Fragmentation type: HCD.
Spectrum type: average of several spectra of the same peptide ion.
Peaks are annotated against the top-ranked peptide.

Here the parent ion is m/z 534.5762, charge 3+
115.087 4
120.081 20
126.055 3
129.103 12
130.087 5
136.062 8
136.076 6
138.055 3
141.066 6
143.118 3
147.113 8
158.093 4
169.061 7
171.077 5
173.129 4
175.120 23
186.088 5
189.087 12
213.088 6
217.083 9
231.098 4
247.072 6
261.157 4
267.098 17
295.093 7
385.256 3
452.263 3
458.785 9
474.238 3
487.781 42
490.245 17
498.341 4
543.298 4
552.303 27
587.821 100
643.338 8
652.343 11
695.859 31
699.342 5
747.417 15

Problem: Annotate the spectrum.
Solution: y1 +R 175.120; y6 747.417; y7^2+ +R 452.263; y8^2+ +A 487.781; y9^2+ +E 552.303; y10^2+ +A 587.821; y11^2+ +E 652.343; y1-NH3 158.093; y9-H2O^2+ 543.298; y11-H2O^2+ 643.338; int(FI) 261.157; imm F 120.081

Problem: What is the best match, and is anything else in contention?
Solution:
* MS(+79.97)EAEARPTNFIR [99%]